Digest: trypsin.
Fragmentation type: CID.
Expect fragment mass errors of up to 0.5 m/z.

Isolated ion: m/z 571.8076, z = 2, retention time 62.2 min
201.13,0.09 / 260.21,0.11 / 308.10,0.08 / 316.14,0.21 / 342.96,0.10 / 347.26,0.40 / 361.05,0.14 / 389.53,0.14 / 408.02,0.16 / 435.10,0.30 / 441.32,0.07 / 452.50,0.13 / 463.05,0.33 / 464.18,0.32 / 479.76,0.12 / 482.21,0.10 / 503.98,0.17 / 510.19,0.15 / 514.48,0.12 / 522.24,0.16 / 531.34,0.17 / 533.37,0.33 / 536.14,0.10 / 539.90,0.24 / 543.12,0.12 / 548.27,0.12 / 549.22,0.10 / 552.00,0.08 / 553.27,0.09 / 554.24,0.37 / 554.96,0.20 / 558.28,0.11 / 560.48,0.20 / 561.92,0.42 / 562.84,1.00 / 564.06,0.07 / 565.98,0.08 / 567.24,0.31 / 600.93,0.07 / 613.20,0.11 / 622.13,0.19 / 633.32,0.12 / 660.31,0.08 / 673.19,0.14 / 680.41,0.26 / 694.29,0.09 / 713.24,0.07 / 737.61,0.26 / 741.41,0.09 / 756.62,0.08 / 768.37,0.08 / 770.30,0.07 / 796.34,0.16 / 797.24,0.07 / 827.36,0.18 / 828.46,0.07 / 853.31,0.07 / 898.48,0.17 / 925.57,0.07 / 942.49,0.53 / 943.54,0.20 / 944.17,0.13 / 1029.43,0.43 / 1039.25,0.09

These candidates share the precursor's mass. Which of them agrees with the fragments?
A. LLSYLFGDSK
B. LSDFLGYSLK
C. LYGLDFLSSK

LSDFLGYSLK, labeled B.

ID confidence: almost certain
Identified fragments: b2 at 201.13 | y2 at 260.21 | b3 at 316.14 | y3 at 347.26 | a4 at 435.10 | b4 at 463.05 | y4 at 510.19 | b5-H2O at 558.28 | precursor-H2O++ at 562.84 | y5 at 567.24 | b6 at 633.32 | y6 at 680.41 | a7 at 768.37 | b7 at 796.34 | b7 iso1 at 797.24 | y7 at 827.36 | y7 iso1 at 828.46 | y8-NH3 at 925.57 | y8 at 942.49 | y8 iso1 at 943.54 | y9 at 1029.43